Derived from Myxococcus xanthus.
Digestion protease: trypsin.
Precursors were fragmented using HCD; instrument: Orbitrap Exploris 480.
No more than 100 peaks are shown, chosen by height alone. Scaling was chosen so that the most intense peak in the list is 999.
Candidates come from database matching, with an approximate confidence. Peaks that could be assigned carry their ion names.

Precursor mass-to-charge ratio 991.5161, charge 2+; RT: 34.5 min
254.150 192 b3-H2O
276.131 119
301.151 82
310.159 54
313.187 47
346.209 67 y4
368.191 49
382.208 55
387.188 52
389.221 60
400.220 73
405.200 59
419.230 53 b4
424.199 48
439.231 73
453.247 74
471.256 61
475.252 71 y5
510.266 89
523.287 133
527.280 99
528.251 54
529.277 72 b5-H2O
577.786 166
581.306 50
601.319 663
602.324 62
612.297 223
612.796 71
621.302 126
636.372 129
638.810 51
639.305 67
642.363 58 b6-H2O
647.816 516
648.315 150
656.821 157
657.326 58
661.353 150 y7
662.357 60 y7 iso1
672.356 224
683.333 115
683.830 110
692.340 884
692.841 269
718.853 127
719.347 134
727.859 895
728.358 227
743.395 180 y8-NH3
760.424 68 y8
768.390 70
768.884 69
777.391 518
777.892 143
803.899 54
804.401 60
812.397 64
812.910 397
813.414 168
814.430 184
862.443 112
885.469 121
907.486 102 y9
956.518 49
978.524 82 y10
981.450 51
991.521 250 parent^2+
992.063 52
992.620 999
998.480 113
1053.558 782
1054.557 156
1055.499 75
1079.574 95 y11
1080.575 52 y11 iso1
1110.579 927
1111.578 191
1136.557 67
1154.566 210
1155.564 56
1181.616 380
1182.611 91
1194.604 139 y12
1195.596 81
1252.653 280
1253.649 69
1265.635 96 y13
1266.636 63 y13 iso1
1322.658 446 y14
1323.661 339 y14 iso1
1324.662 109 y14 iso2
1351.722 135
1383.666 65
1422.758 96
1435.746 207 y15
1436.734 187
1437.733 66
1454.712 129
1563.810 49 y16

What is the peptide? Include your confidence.
1. GTIFQLGADTAFVSVEGAAK	99%